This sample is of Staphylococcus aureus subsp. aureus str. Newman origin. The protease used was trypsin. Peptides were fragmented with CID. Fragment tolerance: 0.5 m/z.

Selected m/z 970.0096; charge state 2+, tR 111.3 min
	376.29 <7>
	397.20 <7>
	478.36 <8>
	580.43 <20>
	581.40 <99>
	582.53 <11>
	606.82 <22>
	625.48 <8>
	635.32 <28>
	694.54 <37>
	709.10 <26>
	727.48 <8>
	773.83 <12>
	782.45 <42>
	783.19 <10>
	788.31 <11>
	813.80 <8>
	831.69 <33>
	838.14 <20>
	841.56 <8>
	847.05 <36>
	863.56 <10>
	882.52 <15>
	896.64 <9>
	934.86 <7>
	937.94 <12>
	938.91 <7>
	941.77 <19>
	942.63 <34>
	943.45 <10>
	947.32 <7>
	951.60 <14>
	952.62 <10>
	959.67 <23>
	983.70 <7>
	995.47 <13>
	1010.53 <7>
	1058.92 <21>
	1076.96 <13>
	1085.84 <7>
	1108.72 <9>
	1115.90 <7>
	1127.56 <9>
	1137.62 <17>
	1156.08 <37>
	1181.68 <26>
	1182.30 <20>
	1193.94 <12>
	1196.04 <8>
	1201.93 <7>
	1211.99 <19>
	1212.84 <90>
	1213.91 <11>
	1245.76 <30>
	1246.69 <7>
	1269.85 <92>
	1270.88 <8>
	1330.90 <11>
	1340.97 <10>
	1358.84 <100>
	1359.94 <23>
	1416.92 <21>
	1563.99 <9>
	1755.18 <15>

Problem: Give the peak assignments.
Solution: y5 = 581.40 | y6 +L = 694.54 | y7 +H = 831.69 | y8 +Q = 959.67 | y9 +V = 1058.92 | y10 +G = 1115.90 | y11 +P = 1212.84 | y12 +G = 1269.85 | y13 +F = 1416.92 | y13(2+) = 709.10 | y14 +F = 1563.99 | y14(2+) = 782.45 | y15(2+) +E = 847.05 | y16(2+) +V = 896.64 | b3 +FVE = 376.29 | b6 +FFG = 727.48 | b10 = 1108.72 | b11 +H = 1245.76 | b12 +L = 1358.84 | b16 = 1755.18 | y8-NH3 = 942.63 | y15-H2O(2+) = 838.14 | b8-H2O = 863.56 | y5 isotope = 582.53 | y8-NH3 isotope = 943.45 | y11 isotope = 1213.91 | b11 isotope = 1246.69 | y12 isotope = 1270.88 | b12 isotope = 1359.94

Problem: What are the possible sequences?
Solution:
1) FVEFFGPGVQHLPLADR(+10.01) [99%]